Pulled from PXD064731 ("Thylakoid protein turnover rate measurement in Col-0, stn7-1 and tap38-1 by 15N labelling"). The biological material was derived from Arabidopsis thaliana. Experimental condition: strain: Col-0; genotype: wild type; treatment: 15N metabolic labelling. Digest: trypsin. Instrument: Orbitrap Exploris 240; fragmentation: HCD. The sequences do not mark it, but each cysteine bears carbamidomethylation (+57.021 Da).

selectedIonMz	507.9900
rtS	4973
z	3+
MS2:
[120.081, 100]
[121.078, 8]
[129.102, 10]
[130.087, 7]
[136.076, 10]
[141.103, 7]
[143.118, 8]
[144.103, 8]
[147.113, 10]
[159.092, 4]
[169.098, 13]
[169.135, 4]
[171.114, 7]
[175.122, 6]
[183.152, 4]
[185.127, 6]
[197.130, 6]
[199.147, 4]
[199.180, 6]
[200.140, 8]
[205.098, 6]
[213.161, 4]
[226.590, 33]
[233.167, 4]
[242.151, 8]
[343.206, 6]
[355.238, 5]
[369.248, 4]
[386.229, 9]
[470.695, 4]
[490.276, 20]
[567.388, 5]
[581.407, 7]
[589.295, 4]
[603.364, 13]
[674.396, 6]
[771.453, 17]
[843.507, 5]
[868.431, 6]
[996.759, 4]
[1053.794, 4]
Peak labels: 175.122 (y1 +R), 343.206 (y3 +AP), 490.276 (y4 +F), 603.364 (y5 +I), 674.396 (y6 +A), 771.453 (y7 +P), 386.229 (y7++), 171.114 (b2 +VA), 242.151 (b3 +A), 355.238 (b4 +L), 581.407 (b6 +IL), 143.118 (a2), 141.103 (int AP-CO), 169.098 (int AP), 185.127 (int AL), 213.161 (int LV), 120.081 (Imm-F)
Sequence: VAALILVAPAIFAPR
Confidence: 99%
Elemental formula: C74H124N18O16; Theoretical neutral mass: 1520.9443 Da; Error: +2.6 ppm; Matched intensity: 59%; Bond coverage: 10 of 14; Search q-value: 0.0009; Precursor neutral mass: 1520.948 Da; Residues the ladder does not order: V1-A2, V7-A8, A13-P14